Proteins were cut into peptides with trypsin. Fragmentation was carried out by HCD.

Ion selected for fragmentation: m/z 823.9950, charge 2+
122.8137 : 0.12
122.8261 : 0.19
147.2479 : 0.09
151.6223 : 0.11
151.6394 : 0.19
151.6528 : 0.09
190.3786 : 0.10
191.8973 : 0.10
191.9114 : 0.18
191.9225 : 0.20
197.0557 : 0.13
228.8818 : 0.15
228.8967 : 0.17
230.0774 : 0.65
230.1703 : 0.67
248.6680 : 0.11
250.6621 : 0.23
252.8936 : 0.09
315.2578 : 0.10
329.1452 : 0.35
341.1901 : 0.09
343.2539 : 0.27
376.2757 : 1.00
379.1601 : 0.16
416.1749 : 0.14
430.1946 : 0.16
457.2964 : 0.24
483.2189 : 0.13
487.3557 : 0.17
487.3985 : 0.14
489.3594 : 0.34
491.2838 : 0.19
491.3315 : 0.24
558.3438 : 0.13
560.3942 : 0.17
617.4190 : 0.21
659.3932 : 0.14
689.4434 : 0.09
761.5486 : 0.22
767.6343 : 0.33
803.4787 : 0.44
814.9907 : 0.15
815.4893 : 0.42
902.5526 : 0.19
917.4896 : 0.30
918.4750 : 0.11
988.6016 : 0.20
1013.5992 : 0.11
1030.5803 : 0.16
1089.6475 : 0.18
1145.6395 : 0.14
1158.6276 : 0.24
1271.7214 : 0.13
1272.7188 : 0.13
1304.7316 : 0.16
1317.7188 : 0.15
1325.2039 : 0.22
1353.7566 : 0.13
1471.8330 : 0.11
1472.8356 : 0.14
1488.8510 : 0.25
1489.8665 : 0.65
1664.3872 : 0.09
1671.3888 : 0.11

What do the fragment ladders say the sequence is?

With m/z 823.9950 and charge 2+, the precursor has a neutral mass of 1645.975 Da.

y ladder, read from the C-terminal end, beginning with water plus a proton (19.018):
y1 376.2757: +357.2579 = K(+229.16)
y2 489.3594: +113.0837 = L/I
y3 617.4190: +128.0596 = Q
y ion 988.6016: +371.1826 = a gap that this step does not resolve
y ion 1089.6475: +101.0459 = T
y ion 1304.7316: +215.0841 = a gap that fits N + T, or Q + S (order open)
Taking the last y ion from MH+ leaves 342.25 = L/I with the terminal +229.16

The b series goes from the N-terminus, and its starting value is a proton (1.007):
b1 343.2539: +342.2466 = L/I with the terminal +229.16
b2 457.2964: +114.0425 = N
b3 558.3438: +101.0474 = T
b4 659.3932: +101.0494 = T
b ion 917.4896: +258.0964 = perhaps E + E
b ion 1030.5803: +113.0907 = L/I
b ion 1158.6276: +128.0473 = Q
b ion 1271.7214: +113.0938 = L/I
Difference between MH+ less water and the last b ion: 357.25 = K(+229.16)

Partial sequence: (+229.16)-LNTT<258.0964>LQLK(+229.16). Mass does not tell L from I, so L stands for either.

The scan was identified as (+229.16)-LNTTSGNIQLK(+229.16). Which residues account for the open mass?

Gap 258.0964 -> SGN (258.096)
Its calculated mass is 1645.977 Da, and the precursor gives 1645.975.

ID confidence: firm, 99%
Ion assignments: 376.28 is y1, 230.17 is cleaved tag, 815.49 is precursor-NH3^2+, 489.36 is y2, 917.49 is b7, 343.25 is b1, 1158.63 is b9, 457.30 is b2, 617.42 is y3, 988.60 is y7, 1089.65 is y8, 1030.58 is b8, 1304.73 is y10, 814.99 is precursor-H2O^2+, 659.39 is b4, 1271.72 is b10, 1272.72 is b10 iso1, 558.34 is b3, 315.26 is a1